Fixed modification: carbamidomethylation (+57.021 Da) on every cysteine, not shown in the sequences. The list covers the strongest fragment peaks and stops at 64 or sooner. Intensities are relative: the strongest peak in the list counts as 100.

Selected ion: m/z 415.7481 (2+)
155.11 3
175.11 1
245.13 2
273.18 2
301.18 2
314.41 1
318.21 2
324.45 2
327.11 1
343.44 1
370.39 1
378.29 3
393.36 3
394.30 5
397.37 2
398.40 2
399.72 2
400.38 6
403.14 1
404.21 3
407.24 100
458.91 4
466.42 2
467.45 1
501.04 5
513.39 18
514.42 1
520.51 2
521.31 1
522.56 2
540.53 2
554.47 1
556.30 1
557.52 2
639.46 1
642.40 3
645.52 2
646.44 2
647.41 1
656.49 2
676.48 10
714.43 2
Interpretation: [+26.0157]-KYLGPAR
Confidence: 85%
Competing matches: none in contention
Mods: an acetaldehyde adduct on the N-terminus | Precursor error: +0.8 ppm | Bond coverage: 3 of 6 | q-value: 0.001 | From protein: Fructose-bisphosphate aldolase (fba, P67477) | Precursor neutral mass: 829.482 Da | Order not shown by the fragments: G4-R7
Fragment matches:
513.39 y5
676.48 y6
400.38 y4
155.11 b1
557.52 a5
318.21 b2
514.42 y5 iso1

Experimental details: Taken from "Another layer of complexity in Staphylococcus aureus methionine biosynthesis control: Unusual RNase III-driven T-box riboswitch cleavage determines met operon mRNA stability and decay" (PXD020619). The sample was obtained from Staphylococcus aureus subsp. aureus str. Newman. Proteins were digested with trypsin. Tandem mass spectra were obtained by CID. The fragment scans are low resolution (about ±0.5 m/z).